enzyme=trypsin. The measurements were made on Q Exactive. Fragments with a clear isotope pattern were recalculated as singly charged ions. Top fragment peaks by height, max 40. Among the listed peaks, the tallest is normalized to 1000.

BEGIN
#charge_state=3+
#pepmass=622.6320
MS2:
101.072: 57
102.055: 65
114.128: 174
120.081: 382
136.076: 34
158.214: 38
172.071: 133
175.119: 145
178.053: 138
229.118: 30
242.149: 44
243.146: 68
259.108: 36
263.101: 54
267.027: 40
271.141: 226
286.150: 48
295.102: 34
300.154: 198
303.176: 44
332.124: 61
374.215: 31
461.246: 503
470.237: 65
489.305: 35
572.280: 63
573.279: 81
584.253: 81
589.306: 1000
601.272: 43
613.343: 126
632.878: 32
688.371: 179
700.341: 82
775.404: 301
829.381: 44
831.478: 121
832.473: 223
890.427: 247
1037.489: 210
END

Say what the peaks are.
- 175.119: y1+ +R
- 303.176: y2+ +Q
- 374.215: y3+ +A
- 461.246: y4+ +S
- 589.306: y5+ +Q
- 688.371: y6+ +V
- 775.404: y7+ +S
- 890.427: y8+ +D
- 1037.489: y9+ +F
- 172.071: b2+ +NG
- 271.141: b3+ +V
- 470.237: b5+ +QA
- 601.272: b6+ +M
- 700.341: b7+ +V
- 829.381: b8+ +E
- 286.150: y2-NH3+
- 572.280: y5-NH3+
- 584.253: b6-NH3+
- 243.146: a3+
- 573.279: a6+
- 229.118: internal VE
- 263.101: internal FD
- 101.072: imm(Q)
- 102.055: imm(E)
- 120.081: imm(F)

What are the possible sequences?
NGVQAMVEFDSVQSAQR (0.99)

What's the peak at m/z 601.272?
For m/z 601.272, the assignment is b6+: the first 6 residues (NGVQAM), charge 1+.

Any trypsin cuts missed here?
No site was missed.